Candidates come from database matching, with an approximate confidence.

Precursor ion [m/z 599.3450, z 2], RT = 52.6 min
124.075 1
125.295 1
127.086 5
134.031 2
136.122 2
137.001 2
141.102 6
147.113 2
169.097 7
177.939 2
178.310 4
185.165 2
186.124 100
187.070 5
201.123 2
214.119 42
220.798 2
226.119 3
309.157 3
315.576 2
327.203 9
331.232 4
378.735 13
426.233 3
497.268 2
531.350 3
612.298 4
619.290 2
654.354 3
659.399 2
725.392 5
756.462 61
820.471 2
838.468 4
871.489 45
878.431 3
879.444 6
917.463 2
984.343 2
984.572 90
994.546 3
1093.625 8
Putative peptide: NVIDPQTVALK (secure)
Elemental formula: C53H92N14O17 | Error: -0.9 ppm | Explained intensity: 80% | Bonds covered: 6 of 10 | Residues whose order the peaks leave open: N1-V2, P5-Q6, T7-V8, A9-L10
Explained peaks: 147.113 is y1; 186.124 is a2; 201.123 is TV internal; 214.119 is b2; 226.119 is PQ internal; 327.203 is b3; 331.232 is y3; 378.735 is y7^2; 426.233 is PQTV internal; 531.350 is y5; 756.462 is y7; 871.489 is y8; 984.572 is y9

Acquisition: Organisms in this study: Yarrowia lipolytica and Rhodotorula toruloides. Recorded for this sample: strain: IFO0880; material: cells; method: label-free data-dependent acquisition, Orbitrap Fusion Lumos. Enzymatic digestion was performed using trypsin. Frag. method: HCD.